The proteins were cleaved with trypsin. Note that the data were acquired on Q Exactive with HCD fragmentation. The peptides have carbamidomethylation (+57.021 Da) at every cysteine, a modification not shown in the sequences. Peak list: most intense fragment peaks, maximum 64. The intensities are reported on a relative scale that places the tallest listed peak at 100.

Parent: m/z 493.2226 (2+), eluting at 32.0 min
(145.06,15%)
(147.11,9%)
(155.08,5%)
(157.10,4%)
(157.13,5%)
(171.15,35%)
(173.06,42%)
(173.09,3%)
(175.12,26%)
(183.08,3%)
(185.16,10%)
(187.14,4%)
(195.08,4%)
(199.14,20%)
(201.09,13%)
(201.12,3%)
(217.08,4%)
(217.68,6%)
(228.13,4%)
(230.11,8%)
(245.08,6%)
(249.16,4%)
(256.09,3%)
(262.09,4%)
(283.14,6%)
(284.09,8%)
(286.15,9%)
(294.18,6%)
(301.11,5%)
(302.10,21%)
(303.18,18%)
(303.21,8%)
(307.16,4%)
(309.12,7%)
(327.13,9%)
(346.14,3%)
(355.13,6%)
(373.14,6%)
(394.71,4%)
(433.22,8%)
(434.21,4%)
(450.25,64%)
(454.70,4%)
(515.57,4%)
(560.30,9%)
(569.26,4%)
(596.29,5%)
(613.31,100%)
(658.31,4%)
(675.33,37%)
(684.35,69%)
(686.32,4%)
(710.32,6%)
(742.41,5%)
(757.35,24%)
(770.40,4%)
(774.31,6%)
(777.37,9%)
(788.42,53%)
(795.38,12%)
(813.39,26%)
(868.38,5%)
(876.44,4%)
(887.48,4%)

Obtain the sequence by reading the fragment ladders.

Precursor (2+) at m/z 493.2226: neutral mass 984.431 Da.

y series | from C-terminus | start H2O + H+ (19.018):
y1 175.12: +156.10 = R
y2 303.18: +128.06 = Q
y3 450.25: +147.07 = F
y4 613.31: +163.06 = Y
y5 684.35: +71.04 = A
y6 813.39: +129.04 = E
Delta mass, final y ion to intact peptide (MH+): 172.05 = a gap that may be D + G (this step gives no order)

We read the b series from the N-terminus, starting from a proton (1.007):
b2 173.06: +172.05 = a gap that may be D + G (this step gives no order)
b3 302.10: +129.04 = E
b4 373.14: +71.04 = A

So far the sequence reads [172.05]EAYFQR, with masses in place of the unread parts.

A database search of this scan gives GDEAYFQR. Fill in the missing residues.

The gap of 172.05 is GD, calculated 172.048.
The whole peptide comes to 984.430 Da, against 984.431 measured.

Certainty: confident
Annotation: 613.31 y4, 684.35 y5, 450.25 y3, 173.06 b2, 175.12 y1, 813.39 y6, 302.10 b3, 303.18 y2, 145.06 a2, 201.09 int EA, 795.38 y6-H2O, 286.15 y2-NH3, 433.22 y3-NH3, 284.09 b3-H2O, 355.13 b4-H2O, 373.14 b4, 245.08 int DE, 596.29 y4-NH3, 307.16 y4++, 217.08 int DE-CO, 183.08 int EA-H2O, 173.09 int EA-CO